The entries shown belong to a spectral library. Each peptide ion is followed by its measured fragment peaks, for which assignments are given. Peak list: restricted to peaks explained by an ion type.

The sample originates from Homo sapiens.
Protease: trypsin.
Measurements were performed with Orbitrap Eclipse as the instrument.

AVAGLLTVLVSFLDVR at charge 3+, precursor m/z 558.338
171.113	254	b(2)
274.187	712	y(2)
389.214	275	y(3)
502.298	559	y(4)
608.373	240	b(7)-H2O
649.367	490	y(5)
736.398	999	y(6)
835.466	462	y(7)
948.551	378	y(8)
Confidence in the match: 99%

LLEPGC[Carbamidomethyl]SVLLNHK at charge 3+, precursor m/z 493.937
199.180	680	a(2)
227.175	349	b(2)
562.797	999	y(10)++
618.313	674	y(11)-H2O++
624.383	338	y(5)
627.319	414	y(11)++
683.861	193	y(12)++
810.484	272	y(7)
1027.532	141	y(9)
Confidence in the match: 99%